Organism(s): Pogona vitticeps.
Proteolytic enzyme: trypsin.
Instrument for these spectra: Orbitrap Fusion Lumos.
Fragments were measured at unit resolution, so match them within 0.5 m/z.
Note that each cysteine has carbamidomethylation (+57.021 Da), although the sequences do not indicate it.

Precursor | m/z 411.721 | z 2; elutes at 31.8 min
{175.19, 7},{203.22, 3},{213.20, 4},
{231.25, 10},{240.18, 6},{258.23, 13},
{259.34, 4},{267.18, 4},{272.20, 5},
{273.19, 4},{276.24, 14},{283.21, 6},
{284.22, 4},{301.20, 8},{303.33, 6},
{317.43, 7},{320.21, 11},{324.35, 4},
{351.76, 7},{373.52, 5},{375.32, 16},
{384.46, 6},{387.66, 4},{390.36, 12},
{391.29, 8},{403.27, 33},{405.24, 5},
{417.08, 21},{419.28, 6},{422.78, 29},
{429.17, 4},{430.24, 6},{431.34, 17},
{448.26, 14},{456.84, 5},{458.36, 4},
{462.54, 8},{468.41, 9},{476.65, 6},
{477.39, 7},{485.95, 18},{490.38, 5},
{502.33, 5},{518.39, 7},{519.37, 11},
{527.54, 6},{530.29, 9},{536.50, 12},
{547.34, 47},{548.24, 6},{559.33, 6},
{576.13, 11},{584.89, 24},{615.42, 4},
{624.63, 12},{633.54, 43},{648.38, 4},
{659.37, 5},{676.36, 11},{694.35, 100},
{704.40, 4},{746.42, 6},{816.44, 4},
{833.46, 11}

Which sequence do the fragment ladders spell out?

Precursor neutral mass is 821.427 Da (m/z 411.721, charge state 2+).

From the C-terminus, the y series, with water plus one proton (19.018) as its origin:
y? 375.32: +356.30 = residues not identified by this step
y? 490.38: +115.06 = D
y? 547.34: +56.96 = G
y? 694.35: +147.01 = F
What remains between the final y ion and the whole peptide (MH+)? 128.08 = K/Q

b series from the N-terminal end, starting value H+ (1.007):
b? 448.26: +447.25 = residues not identified by this step
b? 676.36: +228.10 = possibly D + L/I, or E + V, or M + P, or N + N
Beyond the last b ion, up to the whole peptide (MH+, less water): 128.06 = K/Q

These steps get as far as (K/Q)FGD(228.10 Da)(K/Q), leaving the gaps open.

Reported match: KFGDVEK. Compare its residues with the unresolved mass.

VE weighs 228.111, for the gap of 228.10.
Its calculated mass is 821.428 Da, and the precursor gives 821.427.

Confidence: 98%
Peak identities: 258.23 b2-H2O or y2-H2O | 276.24 y2 or b2 | 375.32 y3 | 430.24 b4-H2O | 431.34 b4-NH3 | 448.26 b4 | 490.38 y4 | 519.37 a5 | 530.29 b5-NH3 or y5-NH3 | 547.34 y5 | 548.24 y5 isotope | 648.38 a6 | 659.37 b6-NH3 | 676.36 b6 | 694.35 y6